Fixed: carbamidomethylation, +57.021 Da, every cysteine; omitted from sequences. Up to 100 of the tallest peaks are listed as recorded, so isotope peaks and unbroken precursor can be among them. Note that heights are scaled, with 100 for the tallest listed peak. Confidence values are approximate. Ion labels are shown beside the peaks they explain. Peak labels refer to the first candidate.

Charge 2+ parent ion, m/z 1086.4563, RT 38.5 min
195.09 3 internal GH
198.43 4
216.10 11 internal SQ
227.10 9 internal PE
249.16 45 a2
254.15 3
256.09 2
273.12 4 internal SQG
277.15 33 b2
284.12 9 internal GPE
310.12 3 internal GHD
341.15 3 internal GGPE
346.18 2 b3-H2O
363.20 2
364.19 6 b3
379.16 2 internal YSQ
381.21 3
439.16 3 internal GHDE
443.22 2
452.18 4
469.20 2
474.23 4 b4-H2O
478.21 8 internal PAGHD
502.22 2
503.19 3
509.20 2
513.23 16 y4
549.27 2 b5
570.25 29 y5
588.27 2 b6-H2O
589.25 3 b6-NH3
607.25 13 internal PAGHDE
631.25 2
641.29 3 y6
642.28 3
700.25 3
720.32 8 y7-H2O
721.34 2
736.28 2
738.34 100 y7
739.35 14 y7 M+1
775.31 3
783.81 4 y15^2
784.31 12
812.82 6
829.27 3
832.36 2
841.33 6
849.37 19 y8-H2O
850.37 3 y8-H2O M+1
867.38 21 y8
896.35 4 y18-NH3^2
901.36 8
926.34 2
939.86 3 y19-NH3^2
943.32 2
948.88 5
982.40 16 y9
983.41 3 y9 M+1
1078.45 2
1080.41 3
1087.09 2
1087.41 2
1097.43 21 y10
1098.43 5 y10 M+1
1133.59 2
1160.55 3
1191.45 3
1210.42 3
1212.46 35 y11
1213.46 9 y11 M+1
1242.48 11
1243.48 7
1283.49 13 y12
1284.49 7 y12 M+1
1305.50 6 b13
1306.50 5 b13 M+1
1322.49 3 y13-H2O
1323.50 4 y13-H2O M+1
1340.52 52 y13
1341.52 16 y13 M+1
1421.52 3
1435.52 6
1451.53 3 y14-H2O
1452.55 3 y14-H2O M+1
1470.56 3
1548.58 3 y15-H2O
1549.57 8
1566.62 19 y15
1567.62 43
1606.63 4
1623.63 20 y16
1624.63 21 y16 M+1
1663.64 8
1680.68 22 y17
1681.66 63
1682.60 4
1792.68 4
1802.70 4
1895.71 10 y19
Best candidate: LYSQGGPEGADDDEPAGHDEL
Posterior probability: 99%
Monoisotopic mass: 2170.8927 Da; Share of listed intensity explained: 71%; Bonds covered: 15 of 20; Protein match: Endoplasmic reticulum chaperone BiP (SMACR_06157, A0A8S8ZYZ2); Protein positions: 645-665; Measured neutral mass: 2170.898 Da; Residues whose order the peaks leave open: L1-Y2, P7-E8, H18-L21

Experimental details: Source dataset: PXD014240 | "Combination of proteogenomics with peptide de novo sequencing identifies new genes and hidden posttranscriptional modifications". The biological source of the sample is Sordaria macrospora. Sample conditions: strain: R19027 (wild type); genotype: wild type; genome: PRJNA391581; material: mycelium; time: 7 days; medium: BMM liquid medium; method: trypsin digestion, pH 8. The protein sample was treated with trypsin for digestion.